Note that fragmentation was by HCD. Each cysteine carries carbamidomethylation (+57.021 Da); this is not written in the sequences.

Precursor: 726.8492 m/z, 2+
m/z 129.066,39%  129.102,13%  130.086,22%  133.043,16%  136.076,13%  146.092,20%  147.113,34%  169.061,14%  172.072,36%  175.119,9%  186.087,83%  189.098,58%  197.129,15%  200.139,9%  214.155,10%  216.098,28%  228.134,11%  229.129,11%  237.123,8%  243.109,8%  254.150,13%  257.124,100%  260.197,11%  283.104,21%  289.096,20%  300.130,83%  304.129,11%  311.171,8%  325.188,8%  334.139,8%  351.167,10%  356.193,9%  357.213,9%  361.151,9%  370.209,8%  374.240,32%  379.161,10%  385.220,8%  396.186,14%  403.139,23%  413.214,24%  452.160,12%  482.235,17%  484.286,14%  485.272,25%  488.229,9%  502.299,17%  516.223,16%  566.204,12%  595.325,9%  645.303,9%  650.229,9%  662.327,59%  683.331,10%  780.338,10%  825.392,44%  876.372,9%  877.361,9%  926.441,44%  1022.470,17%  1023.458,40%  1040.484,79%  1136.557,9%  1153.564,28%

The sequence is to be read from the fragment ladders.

The precursor, m/z 726.8492 with charge state 2+, has neutral mass 1451.684 Da.

y ladder, read from the C-terminal end, beginning with water plus a proton (19.018):
y1 147.113: +128.095 = K
y2 260.197: +113.084 = L/I
y3 374.240: +114.043 = N
y4 502.299: +128.059 = Q
y5 662.327: +160.028 = C(+57.02)
y6 825.392: +163.065 = Y
y7 926.441: +101.049 = T
y8 1040.484: +114.043 = N
y9 1153.564: +113.080 = L/I
Last y ion to MH+: 299.13 = an unread stretch

b series from the N-terminal end, starting value H+ (1.007):
b2 172.072: +171.065 = tentatively G + N, order unknown
b3 300.130: +128.058 = Q
b4 413.214: +113.084 = L/I

Reading, N- to C-terminus: [gap 171.065]QLNTYCQNLK (unresolved stretches are given as masses). Leu and Ile weigh the same, so both are written L.

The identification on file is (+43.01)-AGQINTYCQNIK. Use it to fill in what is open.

171.065 Da is (+43.01)-AG, whose residues add up to 171.064.
The whole peptide comes to 1451.683 Da, against 1451.684 measured.

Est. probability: 99%
Peak labels: 186.087: internal GQ, 300.130: b3, 1040.484: y8, 662.327: y5, 825.392: y6, 926.441: y7, 1023.458: y8-NH3, 172.072: b2, 147.113: y1, 374.240: y3, 216.098: internal NT, 1153.564: y9, 485.272: y4-NH3, 413.214: b4, 403.139: internal CQN, 130.086: y1-NH3, 283.104: b3-NH3, 289.096: internal CQ, 502.299: y4, 1022.470: y8-H2O, 516.223: internal CQNI, 133.043: imm(C(cam)), 484.286: y4-H2O, 396.186: b4-NH3, 129.102: y1-H2O, 136.076: imm(Y), 452.160: internal YCQ, 566.204: internal YCQN, 228.134: internal IN, 260.197: y2, 379.161: internal NTY, 357.213: y3-NH3, 645.303: y5-NH3, 200.139: internal IN-CO, 361.151: internal NTY-H2O, 356.193: internal QIN, 243.109: internal QN, 385.220: a4